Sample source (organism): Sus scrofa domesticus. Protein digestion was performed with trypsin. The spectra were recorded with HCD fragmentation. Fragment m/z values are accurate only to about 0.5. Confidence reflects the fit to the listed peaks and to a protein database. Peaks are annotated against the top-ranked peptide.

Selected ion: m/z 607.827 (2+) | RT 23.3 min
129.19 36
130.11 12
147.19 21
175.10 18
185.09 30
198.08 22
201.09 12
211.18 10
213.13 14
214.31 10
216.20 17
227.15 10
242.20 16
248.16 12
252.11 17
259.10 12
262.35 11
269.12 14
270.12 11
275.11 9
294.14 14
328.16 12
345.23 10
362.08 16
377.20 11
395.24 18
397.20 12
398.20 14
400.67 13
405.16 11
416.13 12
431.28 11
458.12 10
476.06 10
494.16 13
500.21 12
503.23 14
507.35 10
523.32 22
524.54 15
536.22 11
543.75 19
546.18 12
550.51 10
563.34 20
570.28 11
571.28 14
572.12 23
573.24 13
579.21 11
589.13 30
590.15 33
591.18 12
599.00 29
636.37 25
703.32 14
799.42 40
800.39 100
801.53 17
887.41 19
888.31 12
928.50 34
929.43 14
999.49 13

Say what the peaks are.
[(129.19, "b_2 or y_1-H2O"), (147.19, "y_1"), (198.08, "b_3-H2O"), (216.20, "b_3"), (259.10, "a_4"), (269.12, "b_4-H2O"), (294.14, "y_2"), (377.20, "y_3-H2O"), (395.24, "y_3"), (398.20, "b_5-H2O"), (416.13, "b_5"), (523.32, "y_4"), (579.21, "b_6"), (599.00, "prec-H2O^2+"), (636.37, "y_5"), (799.42, "y_6"), (928.50, "y_7"), (929.43, "y_7 isotope"), (999.49, "y_8")]

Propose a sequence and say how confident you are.
AGSAEYIKTFK
Match confidence: 0.99